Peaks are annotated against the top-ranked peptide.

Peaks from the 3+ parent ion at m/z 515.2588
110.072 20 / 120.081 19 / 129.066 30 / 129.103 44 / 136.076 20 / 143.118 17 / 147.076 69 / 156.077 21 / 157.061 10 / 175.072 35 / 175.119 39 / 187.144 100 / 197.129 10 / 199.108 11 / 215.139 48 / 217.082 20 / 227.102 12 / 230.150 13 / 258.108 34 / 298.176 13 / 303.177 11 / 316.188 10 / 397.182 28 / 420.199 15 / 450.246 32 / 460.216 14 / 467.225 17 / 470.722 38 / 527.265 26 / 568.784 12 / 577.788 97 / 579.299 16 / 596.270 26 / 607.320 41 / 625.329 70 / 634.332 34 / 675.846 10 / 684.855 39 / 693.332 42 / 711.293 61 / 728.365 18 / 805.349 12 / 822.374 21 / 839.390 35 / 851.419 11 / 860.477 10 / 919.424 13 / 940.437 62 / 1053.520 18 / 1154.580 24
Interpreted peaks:
y_1: 175.12
y_2: 303.18
y_3: 450.25
y_5: 693.33
y_6: 822.37
y_7: 919.42
y_7(2+): 460.22
b_5: 625.33
b_7: 851.42
y_6-NH3: 805.35
y_10-H2O(2+): 634.33
b_3-H2O: 397.18
b_5-H2O: 607.32
immonium F: 120.08
Rank 1: EERPLPENEFQR
Estimated probability: 90%
Close rivals: none found
Modifications: none
Elemental formula: C66H102N20O23
Precursor mass error: +7.7 ppm
Explained intensity: 27%
Bonds covered: 6 of 11
Source protein: Potassium voltage-gated channel subfamily A member 2 (Kcna2, P63141)
Protein positions: 136-147
Taxon: Mus musculus
Neutral mass: 1542.755 Da

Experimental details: Material from Mus musculus was analysed. The enzyme used for digestion was trypsin. What were the spectra measured on? Q Exactive.